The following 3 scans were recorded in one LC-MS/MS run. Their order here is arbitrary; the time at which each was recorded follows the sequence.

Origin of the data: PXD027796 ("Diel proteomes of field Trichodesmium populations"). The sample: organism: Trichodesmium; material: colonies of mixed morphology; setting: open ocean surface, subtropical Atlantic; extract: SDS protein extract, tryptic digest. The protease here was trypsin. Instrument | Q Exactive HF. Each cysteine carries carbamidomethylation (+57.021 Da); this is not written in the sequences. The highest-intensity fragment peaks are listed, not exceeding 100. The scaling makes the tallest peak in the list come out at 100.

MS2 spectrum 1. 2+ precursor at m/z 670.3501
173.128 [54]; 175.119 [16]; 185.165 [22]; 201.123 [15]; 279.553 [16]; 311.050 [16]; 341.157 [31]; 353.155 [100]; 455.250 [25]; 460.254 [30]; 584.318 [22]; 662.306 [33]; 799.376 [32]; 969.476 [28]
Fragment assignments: 173.13 is a2; 175.12 is y1; 201.12 is b2; 460.25 is y4; 662.31 is y6; 799.38 is y7; 969.48 is y9
Possible identities:
* SIGLGIHSDSPTR (very strong, 99%)
RT (min): 74.9

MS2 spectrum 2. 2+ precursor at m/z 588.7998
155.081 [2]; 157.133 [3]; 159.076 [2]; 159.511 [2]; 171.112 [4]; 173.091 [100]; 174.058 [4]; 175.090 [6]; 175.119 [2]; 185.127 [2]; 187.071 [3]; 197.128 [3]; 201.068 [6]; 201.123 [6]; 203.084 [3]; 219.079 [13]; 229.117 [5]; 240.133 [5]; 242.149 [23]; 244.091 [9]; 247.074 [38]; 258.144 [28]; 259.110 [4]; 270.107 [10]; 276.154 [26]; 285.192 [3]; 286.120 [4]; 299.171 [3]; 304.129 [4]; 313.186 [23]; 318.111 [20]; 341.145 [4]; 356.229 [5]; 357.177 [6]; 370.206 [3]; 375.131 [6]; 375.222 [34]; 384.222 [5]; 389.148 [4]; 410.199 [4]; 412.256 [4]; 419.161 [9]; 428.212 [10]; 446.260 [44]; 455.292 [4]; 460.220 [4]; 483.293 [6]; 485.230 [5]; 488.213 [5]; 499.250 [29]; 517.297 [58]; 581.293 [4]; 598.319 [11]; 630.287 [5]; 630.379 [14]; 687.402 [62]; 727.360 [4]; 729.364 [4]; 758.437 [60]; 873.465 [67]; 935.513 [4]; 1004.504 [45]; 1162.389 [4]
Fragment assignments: 155.08 is b2-H2O; 157.13 is internal IA-CO; 159.08 is internal DA-CO; 171.11 is internal GI; 173.09 is b2; 175.09 is internal AM-CO; 185.13 is internal IA; 187.07 is internal DA; 201.12 is internal VE-CO; 203.08 is internal AM; 219.08 is internal MD-CO; 229.12 is internal VE; 242.15 is internal AGI; 244.09 is internal DAG; 247.07 is internal MD; 258.14 is y2-H2O; 276.15 is y2; 286.12 is b3-H2O; 304.13 is b3; 313.19 is internal AGIA; 318.11 is internal AMD; 357.18 is internal DAGI; 375.13 is internal MDAG; 375.22 is y3; 389.15 is internal AMDA; 419.16 is b4; 446.26 is y4; 517.30 is y5; 630.38 is y6; 687.40 is y7; 758.44 is y8; 873.47 is y9; 1004.50 is y10
Possible identities:
* TAMDAGIAAVEK (very strong, 99%)
RT (min): 96.9

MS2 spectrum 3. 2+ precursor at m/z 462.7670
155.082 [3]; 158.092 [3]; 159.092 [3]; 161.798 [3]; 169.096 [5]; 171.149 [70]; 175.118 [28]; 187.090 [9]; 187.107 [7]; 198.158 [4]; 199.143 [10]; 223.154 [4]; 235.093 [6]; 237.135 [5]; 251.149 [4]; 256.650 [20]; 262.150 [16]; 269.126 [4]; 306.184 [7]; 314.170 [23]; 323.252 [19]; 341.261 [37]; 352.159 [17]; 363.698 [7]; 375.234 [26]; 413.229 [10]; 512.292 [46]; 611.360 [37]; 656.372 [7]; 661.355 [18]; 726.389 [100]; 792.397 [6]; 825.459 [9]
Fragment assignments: 158.09 is y1-NH3; 171.15 is a2; 175.12 is y1; 199.14 is b2; 223.15 is internal HI-CO; 237.14 is internal VH; 251.15 is internal HI; 256.65 is y4++; 262.15 is y2; 306.18 is y5++; 314.17 is b3; 352.16 is internal DVH; 363.70 is y6++; 375.23 is y3; 413.23 is y7++; 512.29 is y4; 611.36 is y5; 726.39 is y6; 825.46 is y7
Possible identities:
* VVDVHISR (very strong, 99%)
RT (min): 55.0